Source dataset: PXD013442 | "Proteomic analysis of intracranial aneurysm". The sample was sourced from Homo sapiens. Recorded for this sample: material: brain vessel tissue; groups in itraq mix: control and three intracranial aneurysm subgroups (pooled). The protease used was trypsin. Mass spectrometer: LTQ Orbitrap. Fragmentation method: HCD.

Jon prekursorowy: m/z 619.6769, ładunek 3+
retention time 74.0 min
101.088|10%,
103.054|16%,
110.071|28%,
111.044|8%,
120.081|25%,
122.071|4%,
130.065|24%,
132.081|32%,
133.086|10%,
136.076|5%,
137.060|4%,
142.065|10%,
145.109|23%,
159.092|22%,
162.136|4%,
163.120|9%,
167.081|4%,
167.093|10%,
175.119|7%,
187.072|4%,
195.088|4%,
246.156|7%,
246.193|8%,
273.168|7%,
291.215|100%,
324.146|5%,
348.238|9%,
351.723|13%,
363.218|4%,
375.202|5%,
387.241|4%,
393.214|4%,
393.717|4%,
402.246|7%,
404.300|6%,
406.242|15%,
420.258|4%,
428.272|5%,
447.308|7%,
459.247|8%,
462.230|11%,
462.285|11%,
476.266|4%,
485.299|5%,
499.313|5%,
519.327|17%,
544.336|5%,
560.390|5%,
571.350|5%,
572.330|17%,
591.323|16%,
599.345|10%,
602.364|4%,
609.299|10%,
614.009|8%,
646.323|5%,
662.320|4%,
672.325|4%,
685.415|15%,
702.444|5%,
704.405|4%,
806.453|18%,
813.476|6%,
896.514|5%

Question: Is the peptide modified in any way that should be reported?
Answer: Yes, the peptide carries an iTRAQ 4-plex tag on the N-terminus and an iTRAQ 4-plex tag on K12.

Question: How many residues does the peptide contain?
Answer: The peptide is 12 residues long.

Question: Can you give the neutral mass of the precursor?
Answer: A neutral mass of 1856.009 Da follows from (m/z − 1.00728) × 3.

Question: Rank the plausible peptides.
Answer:
1) [iTRAQ4plex]-QWLLQTHWTLDK[iTRAQ4plex] - 99%

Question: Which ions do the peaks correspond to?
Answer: 291.215 = y1, 110.071 = imm. H, 145.109 = intact tag, 159.092 = imm. W, 806.453 = y5, 572.330 = b3, 519.327 = y3, 406.242 = y2, 685.415 = b4, 614.009 = prec-NH3^3, 459.247 = b2, 273.168 = b1, 813.476 = b5, 324.146 = internal HW, 896.514 = b6-H2O, 544.336 = a3, 602.364 = y4-H2O

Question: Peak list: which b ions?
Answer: b1, b2, b3, b4 and b5.